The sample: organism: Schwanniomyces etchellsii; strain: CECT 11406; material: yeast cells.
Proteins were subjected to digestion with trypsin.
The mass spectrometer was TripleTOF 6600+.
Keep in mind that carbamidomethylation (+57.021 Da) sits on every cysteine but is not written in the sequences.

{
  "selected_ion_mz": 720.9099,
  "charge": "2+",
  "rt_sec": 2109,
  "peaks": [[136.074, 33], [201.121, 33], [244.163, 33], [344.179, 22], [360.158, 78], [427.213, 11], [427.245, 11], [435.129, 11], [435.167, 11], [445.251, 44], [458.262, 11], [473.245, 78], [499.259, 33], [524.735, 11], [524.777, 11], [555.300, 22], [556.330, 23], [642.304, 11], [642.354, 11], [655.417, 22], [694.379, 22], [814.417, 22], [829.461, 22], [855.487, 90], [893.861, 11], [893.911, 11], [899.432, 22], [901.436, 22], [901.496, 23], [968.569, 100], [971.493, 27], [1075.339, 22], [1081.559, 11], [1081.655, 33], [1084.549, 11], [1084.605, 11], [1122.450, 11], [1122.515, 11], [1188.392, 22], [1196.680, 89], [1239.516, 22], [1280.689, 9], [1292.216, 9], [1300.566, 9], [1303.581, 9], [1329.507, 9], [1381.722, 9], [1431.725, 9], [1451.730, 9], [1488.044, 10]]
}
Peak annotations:
244.163 → y2 +PK
655.417 → y6
855.487 → y8 +EA
968.569 → y9 +I
1081.655 → y10 +L
1196.680 → y11 +D
360.158 → b3 +LMD
473.245 → b4 +L
971.493 → b9
1084.549 → b10 +I
Possible peptides:
* LMDLIEAANILPK | 99%
Chemical formula: C65H113N15O19S
Calculated monoisotopic mass: 1439.8058 Da
Explained intensity: 46%
Bond coverage: 8 of 12
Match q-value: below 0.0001